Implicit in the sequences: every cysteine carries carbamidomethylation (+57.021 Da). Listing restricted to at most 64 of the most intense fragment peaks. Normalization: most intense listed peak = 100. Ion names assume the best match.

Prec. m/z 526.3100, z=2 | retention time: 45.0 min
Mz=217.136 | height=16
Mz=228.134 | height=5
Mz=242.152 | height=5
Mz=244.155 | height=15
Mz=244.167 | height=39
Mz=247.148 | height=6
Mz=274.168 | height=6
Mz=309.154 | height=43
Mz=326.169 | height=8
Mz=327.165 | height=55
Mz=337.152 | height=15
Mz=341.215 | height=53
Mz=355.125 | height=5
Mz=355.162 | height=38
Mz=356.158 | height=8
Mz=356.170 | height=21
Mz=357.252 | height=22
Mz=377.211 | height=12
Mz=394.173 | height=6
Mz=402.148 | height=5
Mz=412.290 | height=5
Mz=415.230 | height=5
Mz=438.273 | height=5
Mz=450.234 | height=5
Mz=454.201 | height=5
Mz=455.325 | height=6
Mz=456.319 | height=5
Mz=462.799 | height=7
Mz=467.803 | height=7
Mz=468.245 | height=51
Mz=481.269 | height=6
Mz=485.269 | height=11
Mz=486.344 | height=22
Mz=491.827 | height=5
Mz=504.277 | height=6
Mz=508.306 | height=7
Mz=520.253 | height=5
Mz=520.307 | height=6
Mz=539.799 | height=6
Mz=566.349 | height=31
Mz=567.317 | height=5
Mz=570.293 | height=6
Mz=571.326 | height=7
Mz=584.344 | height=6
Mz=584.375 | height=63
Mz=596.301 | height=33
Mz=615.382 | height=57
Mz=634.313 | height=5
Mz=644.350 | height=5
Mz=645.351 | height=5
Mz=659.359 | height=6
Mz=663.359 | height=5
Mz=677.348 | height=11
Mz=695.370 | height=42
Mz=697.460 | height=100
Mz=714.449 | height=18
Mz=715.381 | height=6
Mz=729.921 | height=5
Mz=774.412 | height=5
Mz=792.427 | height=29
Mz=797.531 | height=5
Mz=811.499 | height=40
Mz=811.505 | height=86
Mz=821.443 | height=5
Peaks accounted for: 244.167 -> y2 | 327.165 -> a4 | 337.152 -> b4-H2O | 355.162 -> b4 | 357.252 -> y3 | 438.273 -> QVLP internal | 450.234 -> b5-H2O | 456.319 -> y4 | 468.245 -> b5 | 584.375 -> y5 | 596.301 -> b6 | 695.370 -> b7 | 697.460 -> y6
Ranking:
  (pyro)-QGSVLQVLPK	99%
Modified residues: cyclisation to pyroglutamate on the N-terminus; Monoisotopic mass: 1050.6073 Da; Precursor error: -1.8 ppm; Organism: Caulobacter vibrioides; Measured neutral mass: 1050.605 Da; Order taken from the database: Q1-V4, P9-K10

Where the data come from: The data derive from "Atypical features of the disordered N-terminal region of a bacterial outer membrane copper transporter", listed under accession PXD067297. The sample is from Caulobacter vibrioides NA1000. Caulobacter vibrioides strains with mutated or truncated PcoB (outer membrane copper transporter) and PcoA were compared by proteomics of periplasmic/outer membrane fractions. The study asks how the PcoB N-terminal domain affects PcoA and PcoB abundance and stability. Proteolysis: trypsin. Which instrument? timsTOF Pro.